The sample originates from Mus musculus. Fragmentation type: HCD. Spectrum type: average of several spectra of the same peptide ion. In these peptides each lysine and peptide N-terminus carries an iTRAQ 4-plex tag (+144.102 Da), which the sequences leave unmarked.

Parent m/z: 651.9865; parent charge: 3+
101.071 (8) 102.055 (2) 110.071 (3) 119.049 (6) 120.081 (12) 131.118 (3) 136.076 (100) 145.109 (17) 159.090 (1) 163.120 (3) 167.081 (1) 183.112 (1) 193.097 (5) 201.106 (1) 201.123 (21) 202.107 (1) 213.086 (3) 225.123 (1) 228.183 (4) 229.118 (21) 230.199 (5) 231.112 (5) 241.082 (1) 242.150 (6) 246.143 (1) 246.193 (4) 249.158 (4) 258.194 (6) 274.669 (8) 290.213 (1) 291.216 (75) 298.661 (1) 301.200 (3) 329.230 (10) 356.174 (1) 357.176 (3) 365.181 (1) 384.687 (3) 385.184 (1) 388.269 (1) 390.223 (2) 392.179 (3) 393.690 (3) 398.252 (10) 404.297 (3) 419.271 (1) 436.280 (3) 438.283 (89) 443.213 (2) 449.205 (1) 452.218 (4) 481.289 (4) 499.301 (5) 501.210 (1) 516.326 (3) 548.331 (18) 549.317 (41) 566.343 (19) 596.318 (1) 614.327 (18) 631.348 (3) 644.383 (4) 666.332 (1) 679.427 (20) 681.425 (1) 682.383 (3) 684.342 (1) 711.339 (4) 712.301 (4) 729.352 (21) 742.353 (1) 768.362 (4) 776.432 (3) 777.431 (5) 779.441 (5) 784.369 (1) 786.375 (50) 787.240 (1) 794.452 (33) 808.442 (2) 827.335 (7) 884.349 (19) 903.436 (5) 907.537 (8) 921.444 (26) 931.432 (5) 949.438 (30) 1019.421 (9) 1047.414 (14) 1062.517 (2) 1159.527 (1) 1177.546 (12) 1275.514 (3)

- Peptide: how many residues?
  Residues: 14.

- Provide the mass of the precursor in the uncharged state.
  The value is 1952.938 Da, the product of (m/z − 1.00728) and 3.

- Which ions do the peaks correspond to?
  291.22 y1; 438.28 y2; 566.34 y3; 679.43 y4; 794.45 y5; 907.54 y6; 258.19 b1; 329.23 b2; 712.30 b5; 827.34 b6; 884.35 b7; 1047.41 b8; 1275.51 b10; 548.33 y3-H2O; 549.32 y3-NH3; 777.43 y5-NH3; 398.25 b3-H3PO4; 499.30 b4-H3PO4; 614.33 b5-H3PO4; 729.35 b6-H3PO4; 786.38 b7-H3PO4; 949.44 b8-H3PO4; 1062.52 b9-H3PO4; 1177.55 b10-H3PO4; 230.20 a1; 1019.42 a8; 201.12 internal ID-CO; 229.12 internal ID; 242.15 internal LQ; 357.18 internal DLQ; 392.18 internal YID; 449.21 internal DGYI; 101.07 imm. Q; 120.08 imm. F; 136.08 imm. Y; 145.11 tag ion

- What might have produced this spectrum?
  {"LAS[Phospho]TDDGYIDLQFK": "90%", "LAST[Phospho]DDGYIDLQFK": "10%"}

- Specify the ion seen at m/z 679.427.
  The annotation at m/z 679.427 is y4, which stands for the last 4 residues (LQFK), charge 1+.

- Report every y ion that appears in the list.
  y1, y2, y3, y4, y5 and y6.